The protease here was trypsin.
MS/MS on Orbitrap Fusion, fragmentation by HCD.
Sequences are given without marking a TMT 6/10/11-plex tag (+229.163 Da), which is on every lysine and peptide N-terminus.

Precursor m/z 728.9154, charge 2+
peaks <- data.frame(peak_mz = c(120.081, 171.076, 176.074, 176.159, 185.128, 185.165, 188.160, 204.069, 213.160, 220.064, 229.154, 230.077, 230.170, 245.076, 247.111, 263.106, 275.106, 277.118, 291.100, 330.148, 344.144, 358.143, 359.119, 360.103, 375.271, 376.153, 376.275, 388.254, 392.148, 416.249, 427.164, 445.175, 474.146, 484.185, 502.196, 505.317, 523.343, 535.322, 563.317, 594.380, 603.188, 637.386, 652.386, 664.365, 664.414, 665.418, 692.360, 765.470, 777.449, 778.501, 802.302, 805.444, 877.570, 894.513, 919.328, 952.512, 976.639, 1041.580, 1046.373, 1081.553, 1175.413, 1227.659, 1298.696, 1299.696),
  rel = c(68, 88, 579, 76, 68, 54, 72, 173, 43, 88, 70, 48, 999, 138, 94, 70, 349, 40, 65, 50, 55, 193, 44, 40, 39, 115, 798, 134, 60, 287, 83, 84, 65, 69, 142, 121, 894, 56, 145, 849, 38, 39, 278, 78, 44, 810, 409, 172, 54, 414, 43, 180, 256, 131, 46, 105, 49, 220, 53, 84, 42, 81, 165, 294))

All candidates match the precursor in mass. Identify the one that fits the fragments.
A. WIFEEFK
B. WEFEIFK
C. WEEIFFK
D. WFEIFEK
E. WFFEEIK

Option D: WFEIFEK. Count the b and y ions that match: 7 for A, 7 for B, 5 for C, 12 for D and 6 for E.

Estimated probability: 99%
Annotated peaks: 120.08 -> imm. F, 230.17 -> whole tag, 376.28 -> y1, 388.25 -> a1, 416.25 -> b1, 505.32 -> y2, 535.32 -> a2, 563.32 -> b2, 652.39 -> y3, 664.37 -> a3, 692.36 -> b3, 765.47 -> y4, 777.45 -> a4, 805.44 -> b4, 894.51 -> y5, 952.51 -> b5, 1041.58 -> y6, 1081.55 -> b6